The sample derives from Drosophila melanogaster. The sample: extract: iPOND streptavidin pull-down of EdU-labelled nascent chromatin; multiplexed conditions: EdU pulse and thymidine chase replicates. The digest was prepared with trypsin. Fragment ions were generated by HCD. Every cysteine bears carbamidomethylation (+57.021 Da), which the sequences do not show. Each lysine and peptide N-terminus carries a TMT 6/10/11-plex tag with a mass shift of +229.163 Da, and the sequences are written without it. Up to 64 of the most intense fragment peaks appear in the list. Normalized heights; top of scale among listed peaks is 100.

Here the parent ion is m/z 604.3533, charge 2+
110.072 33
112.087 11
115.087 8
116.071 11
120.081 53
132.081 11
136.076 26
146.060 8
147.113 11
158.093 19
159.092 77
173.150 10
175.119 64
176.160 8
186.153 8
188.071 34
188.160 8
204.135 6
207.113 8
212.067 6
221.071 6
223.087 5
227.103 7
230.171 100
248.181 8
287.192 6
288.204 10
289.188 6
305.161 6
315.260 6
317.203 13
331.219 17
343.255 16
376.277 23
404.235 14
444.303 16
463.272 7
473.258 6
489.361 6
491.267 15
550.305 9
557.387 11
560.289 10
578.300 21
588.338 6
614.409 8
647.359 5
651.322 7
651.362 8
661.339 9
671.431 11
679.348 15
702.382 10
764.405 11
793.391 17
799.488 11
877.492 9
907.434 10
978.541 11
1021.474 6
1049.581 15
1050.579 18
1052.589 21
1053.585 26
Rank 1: TLLGGQSFR (confidence 0.99)
Modified residues: only the fixed ones
Precursor error: -0.3 ppm
Bonds covered: 7 of 8
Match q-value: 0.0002
Source protein: N-glycosylase/DNA lyase (Ogg1, Q9V3I8)
Position in protein: 39-47
Neutral mass: 1206.692 Da
Order not fixed by the main ion series: S7-F8
Peak annotations:
110.072 33 none
112.087 11 imm R-NH3
115.087 8 none
116.071 11 none
120.081 53 imm F
132.081 11 none
136.076 26 none
146.060 8 none
147.113 11 none
158.093 19 y1-NH3
159.092 77 none
173.150 10 none
175.119 64 y1
176.160 8 none
186.153 8 none
188.071 34 none
188.160 8 none
204.135 6 none
207.113 8 none
212.067 6 none
221.071 6 none
223.087 5 none
227.103 7 none
230.171 100 intact tag
248.181 8 none
287.192 6 none
288.204 10 none
289.188 6 none
305.161 6 y2-NH3
315.260 6 none
317.203 13 none
331.219 17 b1
343.255 16 none
376.277 23 none
404.235 14 none
444.303 16 b2
463.272 7 none
473.258 6 none
489.361 6 none
491.267 15 none
550.305 9 none
557.387 11 b3
560.289 10 none
578.300 21 none
588.338 6 none
614.409 8 b4
647.359 5 none
651.322 7 y6
651.362 8 none
661.339 9 none
671.431 11 b5
679.348 15 none
702.382 10 none
764.405 11 y7
793.391 17 none
799.488 11 b6
877.492 9 y8
907.434 10 none
978.541 11 none
1021.474 6 none
1049.581 15 none
1050.579 18 none
1052.589 21 none
1053.585 26 none